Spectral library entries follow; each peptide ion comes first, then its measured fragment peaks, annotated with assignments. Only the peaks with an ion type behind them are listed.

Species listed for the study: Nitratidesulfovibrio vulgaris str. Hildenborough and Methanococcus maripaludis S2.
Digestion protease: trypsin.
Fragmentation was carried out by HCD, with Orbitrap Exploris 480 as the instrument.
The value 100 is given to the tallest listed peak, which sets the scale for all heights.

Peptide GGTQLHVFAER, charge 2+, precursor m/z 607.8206
999.54 [9] [y8]
871.48 [42] [y7]
840.44 [5] [b8]
758.40 [100] [y6]
741.37 [4] [y6-NH3]
693.37 [12] [b7]
665.38 [5] [a7]
621.34 [51] [y5]
598.81 [20] [p-H2O^2]
594.30 [17] [b6]
579.31 [6] [y10^2]
566.31 [11] [a6]
550.80 [10] [y9^2]
541.80 [5] [y9-H2O^2]
522.27 [46] [y4]
500.27 [5] [y8^2]
491.76 [13] [y8-NH3^2]
491.27 [7] [y8-H2O^2]
457.24 [6] [b5]
439.23 [5] [b5-H2O]
436.24 [7] [y7^2]
429.25 [8] [a5]
379.70 [20] [y6^2]
375.20 [12] [y3]
344.16 [9] [b4]
326.15 [21] [b4-H2O]
230.11 [6] [int TQ]
216.10 [7] [b3]
212.10 [6] [int TQ-H2O]
198.09 [8] [b3-H2O]
175.12 [38] [y1]
110.07 [6] [Imm-H]
101.07 [7] [Imm-Q]
Match confidence: 0.99

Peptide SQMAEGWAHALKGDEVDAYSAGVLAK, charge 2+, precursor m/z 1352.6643
1843.97 [17] [y18]
1825.84 [27] [b17]
1706.90 [24] [y17]
1635.87 [23] [y16]
1522.77 [31] [y15]
1482.68 [23] [b14]
1394.69 [56] [y14]
1344.16 [100] [p-NH3^2]
1343.67 [39] [p-H2O^2]
1337.67 [16] [y13]
1310.64 [39] [b12]
1280.11 [58] [b25^2 13C]
1279.62 [33] [b25^2]
1244.59 [74] [b24^2 13C]
1244.09 [41] [b24^2]
1222.64 [32] [y12]
1188.05 [85] [b23^2 13C]
1187.55 [51] [b23^2]
1182.54 [79] [b11]
1138.51 [57] [b22^2 13C]
1138.01 [33] [b22^2]
1080.05 [61] [y21^2 13C]
1079.56 [41] [y21^2]
1069.46 [60] [b10]
1030.48 [18] [b19^2]
998.42 [52] [b9]
994.53 [24] [y10]
970.42 [18] [a9]
922.48 [15] [y18^2]
879.50 [79] [y9]
861.35 [27] [b8]
808.46 [21] [y8]
790.32 [18] [b7]
645.40 [63] [y7]
558.37 [35] [y6]
487.33 [68] [y5]
430.31 [16] [y4]
347.14 [18] [b3]
331.23 [57] [y3]
218.15 [15] [y2]
216.10 [28] [b2]
Match confidence: 0.99

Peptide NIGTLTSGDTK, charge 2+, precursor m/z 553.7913
879.45 [96] [y9]
861.44 [18] [y9-H2O]
822.42 [12] [y8]
721.38 [16] [y7]
608.29 [22] [y6]
544.78 [2] [p-H2O^2]
507.24 [11] [y5]
420.21 [6] [y4]
386.21 [2] [b4]
373.21 [2] [int GTLT]
368.19 [2] [b4-H2O]
363.19 [2] [y3]
361.14 [3] [int TSGD]
285.16 [4] [b3]
268.13 [2] [b3-NH3]
248.16 [13] [y2]
228.14 [21] [b2]
215.14 [3] [int TL]
200.14 [100] [a2]
197.13 [2] [int TL-H2O]
187.15 [2] [int TL-CO]
147.11 [8] [y1]
130.09 [3] [y1-NH3]
129.10 [24] [y1-H2O]
Match confidence: 0.99